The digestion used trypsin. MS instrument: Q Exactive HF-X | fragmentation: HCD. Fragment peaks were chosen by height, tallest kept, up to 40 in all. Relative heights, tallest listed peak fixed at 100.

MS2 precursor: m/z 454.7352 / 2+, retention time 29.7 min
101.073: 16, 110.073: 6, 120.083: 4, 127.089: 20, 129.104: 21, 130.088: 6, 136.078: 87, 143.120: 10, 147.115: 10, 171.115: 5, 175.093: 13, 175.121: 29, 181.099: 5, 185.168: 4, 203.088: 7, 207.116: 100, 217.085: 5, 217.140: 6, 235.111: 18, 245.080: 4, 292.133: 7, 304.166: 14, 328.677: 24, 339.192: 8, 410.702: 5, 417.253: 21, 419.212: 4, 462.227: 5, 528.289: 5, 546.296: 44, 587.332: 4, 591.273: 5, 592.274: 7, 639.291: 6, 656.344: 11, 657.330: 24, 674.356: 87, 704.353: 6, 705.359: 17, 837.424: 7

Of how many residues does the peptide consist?
Residue count: 7.

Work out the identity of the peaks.
101.073 imm Q | 136.078 imm Y | 175.121 y1 | 207.116 a2 | 235.111 b2 | 292.133 int(YQ) | 304.166 y2 | 328.677 y5-H2O 2+ | 410.702 y6-NH3 2+ | 417.253 y3 | 419.212 y6 2+ | 528.289 y4-H2O | 546.296 y4 | 656.344 y5-H2O | 657.330 y5-NH3 | 674.356 y5 | 837.424 y6

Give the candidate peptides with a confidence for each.
AYQELER
P(correct): 99%
Also possible: n/a

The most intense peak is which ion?
m/z 207.116: a2, the first 2 residues (AY), charge 1+, minus CO.